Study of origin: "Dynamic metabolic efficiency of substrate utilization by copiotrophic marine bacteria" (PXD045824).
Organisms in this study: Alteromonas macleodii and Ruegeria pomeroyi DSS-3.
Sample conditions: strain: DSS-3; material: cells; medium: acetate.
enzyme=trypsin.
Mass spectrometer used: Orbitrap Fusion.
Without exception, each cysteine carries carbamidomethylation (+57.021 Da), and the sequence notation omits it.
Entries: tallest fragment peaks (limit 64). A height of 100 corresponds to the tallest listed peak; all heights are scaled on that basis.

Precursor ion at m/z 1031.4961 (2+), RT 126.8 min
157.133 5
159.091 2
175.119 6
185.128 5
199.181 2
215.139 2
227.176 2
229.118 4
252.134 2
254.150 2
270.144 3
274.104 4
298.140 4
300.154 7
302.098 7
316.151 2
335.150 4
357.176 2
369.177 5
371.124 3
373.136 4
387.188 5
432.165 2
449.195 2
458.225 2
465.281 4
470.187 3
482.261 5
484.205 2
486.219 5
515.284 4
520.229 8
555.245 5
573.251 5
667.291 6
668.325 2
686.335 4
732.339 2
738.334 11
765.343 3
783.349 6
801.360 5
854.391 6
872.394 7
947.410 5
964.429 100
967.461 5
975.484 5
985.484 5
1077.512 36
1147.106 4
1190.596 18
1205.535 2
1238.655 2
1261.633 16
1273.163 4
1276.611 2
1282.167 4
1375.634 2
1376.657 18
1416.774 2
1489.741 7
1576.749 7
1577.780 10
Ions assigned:
y1	175.119
y2	335.150
y3	449.195
y4	520.229
y5	667.291
y6	738.334
y8	964.429
y9	1077.512
y10	1190.596
y11	1261.633
y12	1376.657
y13	1489.741
b2	185.128
b3	300.154
b4	357.176
b5	486.219
b6	573.251
b7	686.335
b8	801.360
b9	872.394
b10	985.484
y3-NH3	432.165
y8-NH3	947.410
b6-H2O	555.245
b7-H2O	668.325
b8-H2O	783.349
b9-H2O	854.391
a2	157.133
a5	458.225
int. LL-CO	199.181
int. LL	227.176
int. LD	229.118
int. GES	274.104
int. PEA	298.140
int. DGE	302.098
int. SLD	316.151
int. GESL	387.188
Possible identities: {"ALDGESLDALLPEAFANCR": 0.99}
Mods: only the fixed ones; Calculated mass: 2060.9837 Da; Precursor error: -2.9 ppm; From protein: Protein translocase subunit SecA 1 (secA1, Q5LWK0); Protein positions: 56-74